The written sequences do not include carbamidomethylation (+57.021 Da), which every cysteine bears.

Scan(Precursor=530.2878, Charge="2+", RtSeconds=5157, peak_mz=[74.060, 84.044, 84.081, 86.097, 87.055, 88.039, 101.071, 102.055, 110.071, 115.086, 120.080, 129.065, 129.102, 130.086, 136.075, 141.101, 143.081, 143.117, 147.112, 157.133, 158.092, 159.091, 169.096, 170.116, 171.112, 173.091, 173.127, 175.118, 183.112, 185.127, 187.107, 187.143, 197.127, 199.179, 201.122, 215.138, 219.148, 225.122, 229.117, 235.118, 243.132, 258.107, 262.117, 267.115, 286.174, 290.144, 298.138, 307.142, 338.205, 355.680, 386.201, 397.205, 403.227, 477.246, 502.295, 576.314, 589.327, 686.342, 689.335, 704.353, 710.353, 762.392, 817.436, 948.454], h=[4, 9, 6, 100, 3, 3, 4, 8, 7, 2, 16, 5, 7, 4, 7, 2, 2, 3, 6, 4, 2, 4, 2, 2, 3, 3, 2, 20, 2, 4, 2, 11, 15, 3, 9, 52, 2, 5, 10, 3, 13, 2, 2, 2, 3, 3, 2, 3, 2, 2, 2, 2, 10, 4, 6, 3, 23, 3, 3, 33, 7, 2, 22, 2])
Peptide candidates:
1) EIIDSVLDR	secure, 99%
Modified residues: none
Monoisotopic mass: 1058.5608 Da
Mass error: +0.2 ppm
Bonds covered: 7 of 8
Protein: Tubulin alpha chain (TUBA4A, A0A671Z4W3)
Neutral mass: 1058.561 Da
Residues the ladder does not order: E1-I2
Peak assignments: 175.118 is y1 +R; 290.144 is y2 +D; 403.227 is y3 +L; 502.295 is y4 +V; 589.327 is y5 +S; 704.353 is y6 +D; 817.436 is y7 +I; 243.132 is b2 +EI; 158.092 is y1-NH3; 386.201 is y3-NH3; 686.342 is y6-H2O; 225.122 is b2-H2O; 338.205 is b3-H2O; 102.055 is a1; 215.138 is a2; 169.096 is internal SV-H2O; 187.107 is internal SV; 201.122 is internal ID-CO; 229.117 is internal ID; 84.044 is imm E-H2O; 86.097 is imm L/I; 88.039 is imm D
Apparently also in the isolation window: LGEWVGLCK (2+), giving 147.112 is y1; 171.112 is b2; 307.142 is y2; 477.246 is y4; 576.314 is y5; 762.392 is y6; 948.454 is y8

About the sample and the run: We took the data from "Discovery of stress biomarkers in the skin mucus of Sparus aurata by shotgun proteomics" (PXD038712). Organism(s): Sparus aurata. The peptides result from digestion with trypsin. Spectra were acquired on Q Exactive.